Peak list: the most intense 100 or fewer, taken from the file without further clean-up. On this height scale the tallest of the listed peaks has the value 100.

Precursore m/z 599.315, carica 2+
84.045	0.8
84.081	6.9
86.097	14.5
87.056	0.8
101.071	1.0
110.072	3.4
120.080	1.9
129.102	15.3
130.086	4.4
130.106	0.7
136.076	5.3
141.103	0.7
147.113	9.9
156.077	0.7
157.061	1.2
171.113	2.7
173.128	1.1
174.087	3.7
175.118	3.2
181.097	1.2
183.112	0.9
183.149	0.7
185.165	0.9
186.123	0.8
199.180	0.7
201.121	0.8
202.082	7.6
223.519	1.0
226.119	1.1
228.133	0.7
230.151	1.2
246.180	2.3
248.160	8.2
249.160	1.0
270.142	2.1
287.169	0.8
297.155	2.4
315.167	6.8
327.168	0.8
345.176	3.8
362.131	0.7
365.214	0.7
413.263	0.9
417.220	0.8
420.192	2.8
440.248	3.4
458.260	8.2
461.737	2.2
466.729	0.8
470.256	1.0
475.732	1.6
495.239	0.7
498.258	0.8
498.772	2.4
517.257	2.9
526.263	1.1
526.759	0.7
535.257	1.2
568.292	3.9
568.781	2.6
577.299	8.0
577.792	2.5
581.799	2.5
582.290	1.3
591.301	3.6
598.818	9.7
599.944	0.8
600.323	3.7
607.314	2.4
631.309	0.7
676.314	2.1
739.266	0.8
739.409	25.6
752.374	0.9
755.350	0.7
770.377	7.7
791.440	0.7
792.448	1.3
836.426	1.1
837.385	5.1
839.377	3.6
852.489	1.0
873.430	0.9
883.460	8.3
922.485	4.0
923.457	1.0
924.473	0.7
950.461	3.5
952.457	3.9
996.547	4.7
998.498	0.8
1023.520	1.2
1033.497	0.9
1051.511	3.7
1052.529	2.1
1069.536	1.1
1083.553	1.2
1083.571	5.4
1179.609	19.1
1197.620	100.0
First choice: GKELYM(ox)ALEK
Probability correct: 0.95
Alternative assignments: none
Monoisotopic mass: 1196.6111 Da
Bonds covered: 6 of 9
Order not shown by the fragments: G1-K2, M6-L8
Fragment assignments: 147.113 = y1; 607.314 = y5; 770.377 = y6; 883.460 = y7; 186.123 = b2; 315.167 = b3; 922.485 = b8; 461.737 = b8++; 1051.511 = b9; 526.263 = b9++; 129.102 = y1-H2O; 130.086 = y1-NH3; 752.374 = y6-H2O; 297.155 = b3-H2O; 1033.497 = b9-H2O; 517.257 = b9-H2O++; 287.169 = a3; 1023.520 = a9; 1197.620 = prec; 84.045 = immonium E-H2O; 84.081 = immonium K-NH3; 86.097 = immonium L/I; 136.076 = immonium Y; 130.106 = y1-H2O isotope

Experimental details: The sample originates from Arabidopsis thaliana. Experimental condition: strain: Col-0; material: root; treatment: biotin 150 µM, 1 h; extract: streptavidin pull-down of biotinylated proteins. The digest was prepared with trypsin. Tandem mass spectra were obtained on Q Exactive HF. The software merged each recognised isotope cluster into one peak at charge 1.